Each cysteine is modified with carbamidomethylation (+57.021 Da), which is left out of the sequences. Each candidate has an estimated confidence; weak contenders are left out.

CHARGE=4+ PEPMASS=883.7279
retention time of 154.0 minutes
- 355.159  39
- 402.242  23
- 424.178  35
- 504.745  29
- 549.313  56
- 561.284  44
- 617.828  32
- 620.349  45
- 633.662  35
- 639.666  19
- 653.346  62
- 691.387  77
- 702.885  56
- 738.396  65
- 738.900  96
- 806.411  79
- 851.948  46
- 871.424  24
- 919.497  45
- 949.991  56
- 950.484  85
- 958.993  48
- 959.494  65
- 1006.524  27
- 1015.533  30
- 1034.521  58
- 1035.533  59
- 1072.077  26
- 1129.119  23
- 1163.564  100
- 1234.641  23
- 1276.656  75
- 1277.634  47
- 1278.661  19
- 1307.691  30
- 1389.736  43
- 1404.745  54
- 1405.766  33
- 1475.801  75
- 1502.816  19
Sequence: GLSDDRLNHLLAVAPEQSIILLEDIDAAFLNR
Assignment confidence: 0.99
Elemental formula: C156H255N43O50
Monoisotopic mass: 3530.8733 Da
Precursor error: +2.6 ppm
Explained intensity: 86%
Bond coverage: 19 of 31
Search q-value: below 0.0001
From protein: BCS1 (MEDL_54450, A0A8S3U941)
Protein positions: 257-288
Organism: Mytilus edulis
Residues the ladder does not order: G1-N8, P15-S18, L30-R32
Matched peaks:
- 355.159  39 b4-H2O
- 402.242  23 y3
- 424.178  35 ?
- 504.745  29 b9(2+)
- 549.313  56 y4
- 561.284  44 b10(2+)
- 617.828  32 b11(2+)
- 620.349  45 y5
- 633.662  35 ?
- 639.666  19 b18(3+)
- 653.346  62 b12(2+)
- 691.387  77 y6
- 702.885  56 b13(2+)
- 738.396  65 b14(2+)
- 738.900  96 b14(2+) iso1
- 806.411  79 y7
- 851.948  46 ?
- 871.424  24 b8
- 919.497  45 y8
- 949.991  56 b18-H2O(2+)
- 950.484  85 b18-NH3(2+)
- 958.993  48 b18(2+)
- 959.494  65 b18(2+) iso1
- 1006.524  27 b19-H2O(2+)
- 1015.533  30 b19(2+)
- 1034.521  58 y9
- 1035.533  59 y9 iso1
- 1072.077  26 b20(2+)
- 1129.119  23 ?
- 1163.564  100 y10
- 1234.641  23 b11
- 1276.656  75 y11
- 1277.634  47 ?
- 1278.661  19 ?
- 1307.691  30 ?
- 1389.736  43 y12
- 1404.745  54 b13
- 1405.766  33 ?
- 1475.801  75 b14
- 1502.816  19 y13

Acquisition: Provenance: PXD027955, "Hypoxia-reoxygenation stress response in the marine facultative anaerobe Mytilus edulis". In terms of species, the sample is from Mytilus edulis. Proteins were cut into peptides with trypsin. MS/MS acquired on Q Exactive.